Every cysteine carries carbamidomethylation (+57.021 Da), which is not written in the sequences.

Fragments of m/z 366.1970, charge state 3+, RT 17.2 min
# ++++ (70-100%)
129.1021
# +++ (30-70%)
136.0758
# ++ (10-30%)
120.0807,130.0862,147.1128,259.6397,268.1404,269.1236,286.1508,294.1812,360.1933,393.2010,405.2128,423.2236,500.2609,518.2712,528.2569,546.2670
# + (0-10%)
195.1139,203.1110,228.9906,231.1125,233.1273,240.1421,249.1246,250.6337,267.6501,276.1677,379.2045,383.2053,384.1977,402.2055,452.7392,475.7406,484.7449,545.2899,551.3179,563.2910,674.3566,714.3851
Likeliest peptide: ERPYKEFK 99%
Mods: none | Elemental formula: C51H77N13O14 | Calculated mass: 1095.5713 Da | Precursor error: -1.9 ppm | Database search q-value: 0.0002 | Measured neutral mass: 1095.569 Da
Fragment annotation:
* 129.1021 = y1-H2O
* 136.0758 = immonium Y
* 147.1128 = y1
* 130.0862 = y1-NH3
* 294.1812 = y2
* 405.2128 = y3-H2O
* 120.0807 = immonium F
* 360.1933 = p-H2O+++
* 518.2712 = a4
* 546.2670 = b4
* 269.1236 = b2-NH3
* 286.1508 = b2
* 268.1404 = b2-H2O
* 393.2010 = b6-H2O++
* 528.2569 = b4-H2O
* 423.2236 = y3
* 402.2055 = b6++
* 674.3566 = b5
* 475.7406 = b7++
* 551.3179 = y4
* 203.1110 = y3-H2O++
* 267.6501 = y4-NH3++
* 714.3851 = y5
* 383.2053 = b3

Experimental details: Proteins were digested with trypsin. The fragmentation method was HCD, and the measurements were made on Orbitrap Exploris 480.